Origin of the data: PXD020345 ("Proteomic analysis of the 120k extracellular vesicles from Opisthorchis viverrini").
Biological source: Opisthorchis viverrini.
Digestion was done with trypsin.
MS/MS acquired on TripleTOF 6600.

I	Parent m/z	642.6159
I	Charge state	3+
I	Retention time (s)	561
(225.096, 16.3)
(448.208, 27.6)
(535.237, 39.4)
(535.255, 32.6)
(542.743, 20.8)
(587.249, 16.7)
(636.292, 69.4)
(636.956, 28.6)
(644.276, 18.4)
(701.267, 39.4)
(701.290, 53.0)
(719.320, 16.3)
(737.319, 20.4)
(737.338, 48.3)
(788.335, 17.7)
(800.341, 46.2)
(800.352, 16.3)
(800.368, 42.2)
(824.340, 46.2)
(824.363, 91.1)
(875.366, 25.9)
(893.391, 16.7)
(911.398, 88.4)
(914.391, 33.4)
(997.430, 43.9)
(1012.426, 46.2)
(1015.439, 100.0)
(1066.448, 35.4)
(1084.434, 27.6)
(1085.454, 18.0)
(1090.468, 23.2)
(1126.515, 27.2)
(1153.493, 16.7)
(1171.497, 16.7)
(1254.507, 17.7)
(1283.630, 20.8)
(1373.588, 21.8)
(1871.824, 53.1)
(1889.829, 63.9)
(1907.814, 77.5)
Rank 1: HSSSSTGGVNTSSTTSGSER (99%)
Modified residues: none
Chemical formula: C72H120N26O36
Theoretical neutral mass: 1924.8359 Da
Cleavages seen: 12 of 19
Species: Opisthorchis viverrini
Order not shown by the fragments: H1-S2, S3-T6, G17-R20
Assigned peaks: b2 (225.096); y4 (448.208); y5 (535.255); b12-H2O++ (542.743); b6 (587.249); y6 (636.292); precursor-NH3+++ (636.956); b7 (644.276); b8 (701.290); y7-H2O (719.320); y7 (737.338); b9 (800.352); y8 (824.363); y9-H2O (893.391); y9 (911.398); b10 (914.391); b11-H2O (997.430); y10 (1012.426); b11 (1015.439); b12-H2O (1084.434); b12-NH3 (1085.454); y11 (1126.515); b13-H2O (1171.497); b15-H2O (1373.588)